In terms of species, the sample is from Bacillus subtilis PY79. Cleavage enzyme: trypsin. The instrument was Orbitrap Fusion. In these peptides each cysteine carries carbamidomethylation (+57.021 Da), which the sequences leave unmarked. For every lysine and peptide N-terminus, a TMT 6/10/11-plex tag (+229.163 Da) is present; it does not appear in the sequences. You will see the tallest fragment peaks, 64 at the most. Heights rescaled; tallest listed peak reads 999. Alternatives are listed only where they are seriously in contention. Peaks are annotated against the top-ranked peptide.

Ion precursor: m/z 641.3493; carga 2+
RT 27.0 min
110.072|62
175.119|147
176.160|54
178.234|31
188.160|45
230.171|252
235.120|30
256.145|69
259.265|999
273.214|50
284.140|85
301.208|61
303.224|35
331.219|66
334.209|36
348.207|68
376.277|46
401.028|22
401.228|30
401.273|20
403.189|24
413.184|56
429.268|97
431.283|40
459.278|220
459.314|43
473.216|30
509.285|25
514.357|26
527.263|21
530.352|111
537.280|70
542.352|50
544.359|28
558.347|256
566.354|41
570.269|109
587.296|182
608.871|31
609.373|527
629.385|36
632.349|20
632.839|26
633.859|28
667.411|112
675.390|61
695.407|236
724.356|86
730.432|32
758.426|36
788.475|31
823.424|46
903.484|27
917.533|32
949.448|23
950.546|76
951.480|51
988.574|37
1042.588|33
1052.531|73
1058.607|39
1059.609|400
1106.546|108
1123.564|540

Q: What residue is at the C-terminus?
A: Arginine [R].

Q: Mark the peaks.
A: {"175.119": "y1 +R", "587.296": "y4 +PWE", "724.356": "y5 +H", "823.424": "y6 +V", "951.480": "y7 +Q", "331.219": "b1 +T", "459.278": "b2 +Q", "558.347": "b3 +V", "695.407": "b4 +H", "348.207": "b4++", "473.216": "y3-NH3", "570.269": "y4-NH3", "303.224": "a1", "431.283": "a2", "530.352": "a3", "667.411": "a4", "632.349": "precursor-H2O++", "632.839": "precursor-NH3++", "413.184": "PWE internal", "110.072": "H immonium", "230.171": "intact tag"}

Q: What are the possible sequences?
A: TQVHPWER, 99%

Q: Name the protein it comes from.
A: Glutamine synthetase (glnA, P12425), residues 430 to 437.

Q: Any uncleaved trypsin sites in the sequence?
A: No site was missed.

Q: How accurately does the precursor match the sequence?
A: The expected m/z is 641.3487, making the error +0.9 ppm.